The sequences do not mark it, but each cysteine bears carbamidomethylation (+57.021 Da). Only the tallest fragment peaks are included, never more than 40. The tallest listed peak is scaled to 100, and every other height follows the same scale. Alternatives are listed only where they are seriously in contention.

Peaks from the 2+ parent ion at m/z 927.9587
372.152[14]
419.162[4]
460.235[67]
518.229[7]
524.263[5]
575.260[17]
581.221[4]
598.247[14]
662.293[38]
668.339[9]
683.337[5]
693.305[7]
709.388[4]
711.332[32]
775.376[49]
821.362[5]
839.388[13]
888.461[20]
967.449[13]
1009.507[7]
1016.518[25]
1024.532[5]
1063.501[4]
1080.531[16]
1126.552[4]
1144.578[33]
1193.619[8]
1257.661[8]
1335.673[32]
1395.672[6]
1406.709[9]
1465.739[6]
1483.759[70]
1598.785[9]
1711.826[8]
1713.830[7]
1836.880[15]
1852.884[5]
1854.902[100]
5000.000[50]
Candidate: AANDPEIQQILSDPGMR [0.99]
Modified residues: none
Molecular formula: C77H127N23O28S
Theoretical neutral mass: 1853.8942 Da
Cleavages seen: 10 of 16
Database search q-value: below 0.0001
Measured neutral mass: 1853.903 Da
Order not shown by the fragments: A1-N3, P5-E6, P14-R17
Peak assignments: y4 460.235, y5 575.260, y6 662.293, y7 775.376, y8 888.461, y9 1016.518, y10 1144.578, y11 1257.661, y13 1483.759, y14 1598.785, b4 372.152, b6 598.247, b7 711.332, b8 839.388, b9 967.449, b10 1080.531, b11 1193.619, b13 1395.672, y13-18 1465.739, b6-17 581.221, b10-17 1063.501, a7 683.337, p 1854.902, int PEIQQI 709.388

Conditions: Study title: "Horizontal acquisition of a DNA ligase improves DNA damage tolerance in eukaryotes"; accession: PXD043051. This one is from Adineta vaga. Experimental condition: material: whole animal soluble protein extract. Digest: trypsin. MS instrument: timsTOF Pro.